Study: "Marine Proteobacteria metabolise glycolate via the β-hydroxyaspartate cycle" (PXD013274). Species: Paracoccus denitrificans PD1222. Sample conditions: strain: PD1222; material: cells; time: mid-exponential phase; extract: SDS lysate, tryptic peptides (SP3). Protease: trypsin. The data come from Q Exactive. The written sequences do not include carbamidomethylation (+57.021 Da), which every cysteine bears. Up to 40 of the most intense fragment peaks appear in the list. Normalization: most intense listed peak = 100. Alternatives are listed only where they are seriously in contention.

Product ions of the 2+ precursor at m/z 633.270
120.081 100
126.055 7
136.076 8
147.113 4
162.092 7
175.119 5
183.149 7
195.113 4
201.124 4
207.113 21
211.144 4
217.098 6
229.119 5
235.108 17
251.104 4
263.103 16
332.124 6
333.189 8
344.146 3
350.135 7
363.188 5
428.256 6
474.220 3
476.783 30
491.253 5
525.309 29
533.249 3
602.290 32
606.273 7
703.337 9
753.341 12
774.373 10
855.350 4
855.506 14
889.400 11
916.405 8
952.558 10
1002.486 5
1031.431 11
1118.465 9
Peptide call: FSDYFDQSEK
ID confidence: 99%
Lower-ranked matches: none close
PTMs: none | Chemical formula: C57H76N12O21 | Calculated monoisotopic mass: 1264.5248 Da | Cleavages seen: 7 of 9 | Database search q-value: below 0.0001 | Organism: Paracoccus denitrificans | Precursor neutral mass: 1264.525 Da
Peaks accounted for:
120.081 100 imm(F)
126.055 7 ?
136.076 8 imm(Y)
147.113 4 y1
162.092 7 ?
175.119 5 ?
183.149 7 ?
195.113 4 ?
201.124 4 ?
207.113 21 a2
211.144 4 ?
217.098 6 b2-H2O
229.119 5 ?
235.108 17 b2
251.104 4 ?
263.103 16 ?
332.124 6 b3-H2O
333.189 8 ?
344.146 3 ?
350.135 7 b3
363.188 5 y3
428.256 6 ?
474.220 3 y4-NH3
476.783 30 ?
491.253 5 ?
525.309 29 ?
533.249 3 ?
602.290 32 ?
606.273 7 y5
703.337 9 ?
753.341 12 y6
774.373 10 ?
855.350 4 ?
855.506 14 ?
889.400 11 ?
916.405 8 y7
952.558 10 ?
1002.486 5 ?
1031.431 11 y8
1118.465 9 y9
Likely interfering peptide: FDLDATPGDASR, charge 2, m/z 632.79; its peaks: 175.119 -> y1, 263.103 -> b2, 333.189 -> y3, 602.290 -> y6, 703.337 -> y7, 774.373 -> y8, 889.400 -> y9, 1002.486 -> y10